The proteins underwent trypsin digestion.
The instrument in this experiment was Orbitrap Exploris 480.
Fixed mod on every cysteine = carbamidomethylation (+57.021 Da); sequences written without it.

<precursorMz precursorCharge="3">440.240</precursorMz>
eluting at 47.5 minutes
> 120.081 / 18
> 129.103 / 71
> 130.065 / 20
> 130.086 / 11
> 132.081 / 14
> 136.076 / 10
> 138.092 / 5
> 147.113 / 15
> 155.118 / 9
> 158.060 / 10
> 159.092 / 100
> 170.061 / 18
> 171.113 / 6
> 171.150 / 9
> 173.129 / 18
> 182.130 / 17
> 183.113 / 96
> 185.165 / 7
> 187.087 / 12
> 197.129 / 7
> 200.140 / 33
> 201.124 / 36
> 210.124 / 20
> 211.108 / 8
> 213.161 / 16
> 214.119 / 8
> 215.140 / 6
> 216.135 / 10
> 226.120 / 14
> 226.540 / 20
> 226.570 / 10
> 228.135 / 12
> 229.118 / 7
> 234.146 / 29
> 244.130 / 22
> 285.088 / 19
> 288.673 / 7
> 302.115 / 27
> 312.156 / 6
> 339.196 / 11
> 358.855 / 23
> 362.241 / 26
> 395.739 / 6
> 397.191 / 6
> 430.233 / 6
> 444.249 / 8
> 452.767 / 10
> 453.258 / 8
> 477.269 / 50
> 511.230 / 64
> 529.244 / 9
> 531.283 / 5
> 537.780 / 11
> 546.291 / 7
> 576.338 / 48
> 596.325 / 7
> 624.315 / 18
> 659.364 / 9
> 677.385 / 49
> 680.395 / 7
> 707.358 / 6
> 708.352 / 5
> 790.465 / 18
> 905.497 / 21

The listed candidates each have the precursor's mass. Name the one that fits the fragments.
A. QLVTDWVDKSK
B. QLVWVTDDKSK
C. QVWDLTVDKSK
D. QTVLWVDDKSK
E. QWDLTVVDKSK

C = QVWDLTVDKSK. Matched b and y ion counts: 6 for A, 4 for B, 14 for C, 4 for D and 6 for E.

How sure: very strong, 99%
Fragment ions: 159.09 is imm(W) | 183.11 is int TV-H2O | 129.10 is y1-H2O | 511.23 is b4-H2O | 477.27 is y4 | 677.39 is y6 | 576.34 is y5 | 201.12 is int TV | 200.14 is a2 | 234.15 is y2 | 302.12 is int WD | 362.24 is y3 | 244.13 is int DK | 905.50 is y8 | 210.12 is b2-H2O | 790.47 is y7 | 173.13 is int TV-CO | 624.32 is b5-H2O | 147.11 is y1 | 228.14 is b2 | 130.09 is y1-NH3 | 537.78 is y9-NH3 2+ | 339.20 is y6 2+ | 216.14 is y2-H2O | 529.24 is b4 | 444.25 is y8-H2O 2+ | 211.11 is b2-NH3 | 288.67 is y5 2+ | 197.13 is int LT-H2O | 229.12 is int DL | 546.29 is y9 2+ | 397.19 is b3-NH3 | 430.23 is int VDKS | 395.74 is y7 2+ | 215.14 is int LT